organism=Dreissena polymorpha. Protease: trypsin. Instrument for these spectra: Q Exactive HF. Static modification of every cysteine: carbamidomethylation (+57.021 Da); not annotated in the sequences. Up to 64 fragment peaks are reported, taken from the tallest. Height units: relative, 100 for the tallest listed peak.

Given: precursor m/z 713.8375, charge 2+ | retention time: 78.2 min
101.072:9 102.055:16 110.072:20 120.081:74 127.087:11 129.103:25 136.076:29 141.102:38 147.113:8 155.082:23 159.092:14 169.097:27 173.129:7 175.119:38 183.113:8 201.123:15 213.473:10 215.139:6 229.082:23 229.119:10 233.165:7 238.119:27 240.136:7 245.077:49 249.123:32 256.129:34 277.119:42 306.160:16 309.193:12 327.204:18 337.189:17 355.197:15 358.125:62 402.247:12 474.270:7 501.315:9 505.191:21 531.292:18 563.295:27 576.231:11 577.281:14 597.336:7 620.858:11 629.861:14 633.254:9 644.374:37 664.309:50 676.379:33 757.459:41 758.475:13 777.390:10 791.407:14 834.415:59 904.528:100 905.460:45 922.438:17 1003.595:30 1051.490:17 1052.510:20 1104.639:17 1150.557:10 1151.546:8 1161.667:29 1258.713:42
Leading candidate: FEVEMDLPSFGR
Posterior probability: 99%
Could also be: none found
PTMs: none
Theoretical neutral mass: 1425.6599 Da
Error: +0.4 ppm
Intensity explained: 21%
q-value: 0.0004
Protein's organism: Dreissena polymorpha
Measured neutral mass: 1425.660 Da
Fragment assignments:
| m/z | ion |
|---|---|
| 175.119 | y1 |
| 563.295 | y5 |
| 676.379 | y6 |
| 791.407 | y7 |
| 922.438 | y8 |
| 1051.490 | y9 |
| 1150.557 | y10 |
| 277.119 | b2 |
| 249.123 | a2 |
| 102.055 | imm E |
| 120.081 | imm F |